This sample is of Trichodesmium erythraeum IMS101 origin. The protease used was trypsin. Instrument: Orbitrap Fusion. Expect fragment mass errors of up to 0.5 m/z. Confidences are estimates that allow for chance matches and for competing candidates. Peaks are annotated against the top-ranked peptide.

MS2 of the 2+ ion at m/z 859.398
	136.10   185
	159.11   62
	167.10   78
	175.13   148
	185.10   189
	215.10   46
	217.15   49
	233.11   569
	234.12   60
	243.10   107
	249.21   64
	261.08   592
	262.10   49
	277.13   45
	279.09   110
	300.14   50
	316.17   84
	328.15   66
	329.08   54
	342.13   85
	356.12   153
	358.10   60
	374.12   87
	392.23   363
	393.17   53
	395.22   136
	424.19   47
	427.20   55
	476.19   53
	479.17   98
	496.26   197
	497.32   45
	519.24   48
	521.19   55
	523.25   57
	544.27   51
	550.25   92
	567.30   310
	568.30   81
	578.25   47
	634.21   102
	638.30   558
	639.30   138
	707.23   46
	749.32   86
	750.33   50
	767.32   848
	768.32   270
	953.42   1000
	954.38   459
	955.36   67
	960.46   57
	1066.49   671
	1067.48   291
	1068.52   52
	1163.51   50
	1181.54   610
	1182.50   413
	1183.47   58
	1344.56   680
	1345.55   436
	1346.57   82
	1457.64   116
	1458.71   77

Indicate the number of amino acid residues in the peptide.
A total of 14 residues.

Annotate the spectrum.
y8 = 953.42, y7 = 767.32, y11 = 1344.56, y9 = 1066.49, y10 = 1181.54, b2 = 261.08, a2 = 233.11, y6 = 638.30, y8+i = 954.38, y11+i = 1345.55, y10+i = 1182.50, y5 = 567.30, y9+i = 1067.48, y7+i = 768.32, y4 = 496.26, imm. Y = 136.10, b3-H2O = 356.12, y1 = 175.13, y6+i = 639.30, y3 = 395.22, y12 = 1457.64, b2-H2O = 243.10, b5-H2O = 634.21, y4-NH3 = 479.17, y5-NH3 = 550.25, b3 = 374.12, y7-H2O = 749.32, y5+i = 568.30, y12+i = 1458.71, imm. W = 159.11, y10-H2O = 1163.51, b4-H2O = 519.24, y4+i = 497.32

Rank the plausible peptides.
1) EMIYDLWEAATGYR, 99%

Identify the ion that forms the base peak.
The identity of the m/z 953.42 peak is y8: the last 8 residues (WEAATGYR), charge 1+.

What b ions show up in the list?
b2 and b3.

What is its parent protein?
NAD(P)H-quinone oxidoreductase subunit H (ndhH, Q10VG2), residues 139 to 152.

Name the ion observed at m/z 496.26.
The signal at m/z 496.26 is annotated y4: the last 4 residues (TGYR), charge 1+.